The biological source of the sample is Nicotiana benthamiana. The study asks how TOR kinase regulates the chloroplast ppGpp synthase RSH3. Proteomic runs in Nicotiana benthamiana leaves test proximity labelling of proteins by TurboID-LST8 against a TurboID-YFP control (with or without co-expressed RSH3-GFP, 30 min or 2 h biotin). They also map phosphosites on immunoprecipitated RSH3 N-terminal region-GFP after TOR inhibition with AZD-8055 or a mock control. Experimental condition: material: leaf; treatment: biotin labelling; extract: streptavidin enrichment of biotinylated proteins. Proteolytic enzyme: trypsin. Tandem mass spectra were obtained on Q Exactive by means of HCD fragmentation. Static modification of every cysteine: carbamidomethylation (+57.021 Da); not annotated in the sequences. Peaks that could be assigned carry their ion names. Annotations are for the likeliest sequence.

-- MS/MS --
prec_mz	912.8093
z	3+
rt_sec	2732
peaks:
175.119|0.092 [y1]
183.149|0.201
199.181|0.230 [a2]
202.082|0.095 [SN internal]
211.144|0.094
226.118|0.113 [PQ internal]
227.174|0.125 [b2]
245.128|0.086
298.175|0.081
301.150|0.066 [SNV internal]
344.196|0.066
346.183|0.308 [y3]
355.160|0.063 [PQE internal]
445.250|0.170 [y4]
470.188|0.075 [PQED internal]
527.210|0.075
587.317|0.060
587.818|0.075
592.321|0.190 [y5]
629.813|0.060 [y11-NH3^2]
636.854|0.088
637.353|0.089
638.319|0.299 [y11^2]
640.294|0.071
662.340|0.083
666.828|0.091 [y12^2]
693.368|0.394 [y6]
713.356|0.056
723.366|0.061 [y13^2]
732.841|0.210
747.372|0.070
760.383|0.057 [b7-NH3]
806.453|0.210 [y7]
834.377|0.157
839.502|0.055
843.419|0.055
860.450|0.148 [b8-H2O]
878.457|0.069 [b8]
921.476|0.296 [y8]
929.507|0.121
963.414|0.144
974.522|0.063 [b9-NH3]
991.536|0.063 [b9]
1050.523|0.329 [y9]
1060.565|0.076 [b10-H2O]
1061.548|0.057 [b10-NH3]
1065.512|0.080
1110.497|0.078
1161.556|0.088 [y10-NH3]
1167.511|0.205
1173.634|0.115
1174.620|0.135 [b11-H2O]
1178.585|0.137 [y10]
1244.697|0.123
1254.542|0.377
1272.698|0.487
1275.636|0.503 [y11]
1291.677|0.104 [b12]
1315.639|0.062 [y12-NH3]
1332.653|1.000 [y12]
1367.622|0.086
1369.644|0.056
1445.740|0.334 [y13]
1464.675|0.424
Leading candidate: IISNTTFTISNVIGPQEDITFVGNR
Match confidence: 99%
Other candidates: none close
PTMs: none | Elemental formula: C121H194N32O40 | Calculated monoisotopic mass: 2735.4130 Da | Share of listed intensity explained: 61% | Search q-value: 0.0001 | Measured neutral mass: 2735.406 Da